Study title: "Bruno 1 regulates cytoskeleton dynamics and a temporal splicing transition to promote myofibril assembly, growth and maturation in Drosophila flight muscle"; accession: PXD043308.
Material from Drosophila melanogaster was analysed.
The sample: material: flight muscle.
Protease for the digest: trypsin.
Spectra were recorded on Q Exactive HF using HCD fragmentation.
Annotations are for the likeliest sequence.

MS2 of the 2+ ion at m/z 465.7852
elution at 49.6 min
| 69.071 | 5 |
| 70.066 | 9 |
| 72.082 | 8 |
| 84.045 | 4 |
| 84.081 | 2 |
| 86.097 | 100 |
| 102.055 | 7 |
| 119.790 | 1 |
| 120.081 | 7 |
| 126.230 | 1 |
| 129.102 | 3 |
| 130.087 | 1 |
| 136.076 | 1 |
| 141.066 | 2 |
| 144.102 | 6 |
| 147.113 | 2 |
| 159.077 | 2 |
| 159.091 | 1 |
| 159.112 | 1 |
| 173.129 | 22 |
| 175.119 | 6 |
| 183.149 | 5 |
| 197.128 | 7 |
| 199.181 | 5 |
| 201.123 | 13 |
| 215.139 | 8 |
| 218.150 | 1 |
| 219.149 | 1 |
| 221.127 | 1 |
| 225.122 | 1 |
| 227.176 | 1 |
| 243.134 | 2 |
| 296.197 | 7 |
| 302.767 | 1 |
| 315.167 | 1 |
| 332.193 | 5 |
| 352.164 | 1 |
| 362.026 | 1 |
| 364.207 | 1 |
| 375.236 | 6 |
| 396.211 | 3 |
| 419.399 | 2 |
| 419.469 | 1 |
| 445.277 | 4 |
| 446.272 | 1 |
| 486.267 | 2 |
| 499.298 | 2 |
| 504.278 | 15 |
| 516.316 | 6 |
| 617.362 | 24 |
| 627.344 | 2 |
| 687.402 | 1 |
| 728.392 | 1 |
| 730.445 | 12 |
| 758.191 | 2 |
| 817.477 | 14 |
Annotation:
mz,ion
175.12,y1
375.24,y3
504.28,y4
617.36,y5
730.45,y6
817.48,y7
201.12,b2
486.27,y4-H2O
296.20,b3-H2O
173.13,a2
199.18,int II-CO
215.14,int IE-CO
225.12,int IE-H2O
227.18,int II
243.13,int IE
72.08,immonium V
84.05,immonium E-H2O
86.10,immonium L/I
102.06,immonium E
Candidate peptides:
* ISIIETVR	confident
Modified residues: none | Theoretical neutral mass: 929.5546 Da | Mass error: +1.4 ppm | Cleavages seen: 6 of 7 | Source protein: Bent, isoform F (bt, D1YSG0) | Position in protein: 2963-2970 | Order not fixed by the main ion series: T6-V7